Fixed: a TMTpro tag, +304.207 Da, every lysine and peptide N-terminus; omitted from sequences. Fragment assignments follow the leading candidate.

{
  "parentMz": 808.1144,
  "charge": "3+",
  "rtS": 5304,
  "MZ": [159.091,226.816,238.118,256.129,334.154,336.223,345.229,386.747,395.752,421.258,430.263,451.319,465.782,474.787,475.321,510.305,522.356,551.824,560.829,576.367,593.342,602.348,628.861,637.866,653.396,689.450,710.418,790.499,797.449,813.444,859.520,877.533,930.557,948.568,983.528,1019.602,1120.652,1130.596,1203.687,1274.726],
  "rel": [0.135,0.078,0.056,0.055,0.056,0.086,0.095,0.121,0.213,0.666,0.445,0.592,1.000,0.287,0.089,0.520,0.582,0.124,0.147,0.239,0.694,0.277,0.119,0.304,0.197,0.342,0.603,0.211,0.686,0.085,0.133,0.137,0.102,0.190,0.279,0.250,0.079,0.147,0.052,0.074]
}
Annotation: 451.319 [y1 +K]; 522.356 [y2 +A]; 653.396 [y3 +M]; 710.418 [y4 +G]; 797.449 [y5 +S]; 983.528 [y6 +W]; 1130.596 [y7 +F]; 475.321 [b2 +GI]; 576.367 [b3 +T]; 689.450 [b4 +I]; 790.499 [b5 +T]; 877.533 [b6 +S]; 948.568 [b7 +A]; 1019.602 [b8 +A]; 1120.652 [b9 +T]; 859.520 [b6-18]; 930.557 [b7-18]; 1203.687 [b10-18]; 1274.726 [b11-18]; 334.154 [internal FW]; 159.091 [immonium W]
Top candidate: GITITSAATTAFWSGMAK
Estimated confidence: 0.99
PTMs: only the fixed ones
Molecular formula: C97[13C]14H178N22[15N]4O31S
Monoisotopic mass: 2421.3223 Da
Precursor mass error: -0.4 ppm
Intensity explained: 49%
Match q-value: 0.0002
Observed mass: 2421.321 Da
Residues the ladder does not order: G1-I2, T10-A11

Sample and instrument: Protease used: trypsin. Acquisition instrument: Orbitrap Fusion Lumos.